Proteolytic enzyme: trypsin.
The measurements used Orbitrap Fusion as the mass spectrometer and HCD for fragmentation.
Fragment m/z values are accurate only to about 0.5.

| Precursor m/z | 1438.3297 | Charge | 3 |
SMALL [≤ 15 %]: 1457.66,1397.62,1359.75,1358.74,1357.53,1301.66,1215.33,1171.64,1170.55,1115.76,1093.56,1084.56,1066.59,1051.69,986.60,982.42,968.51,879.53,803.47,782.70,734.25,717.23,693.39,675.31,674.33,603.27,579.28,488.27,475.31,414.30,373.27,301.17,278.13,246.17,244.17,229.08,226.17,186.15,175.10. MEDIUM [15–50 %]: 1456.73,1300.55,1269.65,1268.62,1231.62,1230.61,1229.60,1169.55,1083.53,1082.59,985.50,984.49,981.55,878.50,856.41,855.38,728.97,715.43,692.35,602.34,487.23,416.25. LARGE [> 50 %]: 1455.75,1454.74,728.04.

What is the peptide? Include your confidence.
* FGMDKIYEGQVEVNGGEYNVESIDGQPGAFTCYLDAGLAR: 0.99

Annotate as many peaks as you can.
y1 (175.10), y5^2 (244.17), y2 (246.17), y4 (416.25), y5 (487.23), y5+i (488.27), b5 (579.28), y6 (602.34), b6-H2O (674.33), b6 (692.35), b6+i (693.39), y7 (715.43), y14^2 (728.04), b7 (855.38), y8 (878.50), y8+i (879.53), y9 (981.55), y9+i (982.42), b8 (984.49), b8+i (985.50), y10 (1082.59), y10+i (1083.53), b20^2 (1115.76), b10 (1169.55), b10+i (1170.55), y11 (1229.60), b11 (1268.62), b11+i (1269.65), y12 (1300.55), y12+i (1301.66), b12 (1397.62), y14 (1454.74), y14+i (1455.75)

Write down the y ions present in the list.
y1, y2, y4, y5, y6, y7, y8, y9, y10, y11, y12 and y14.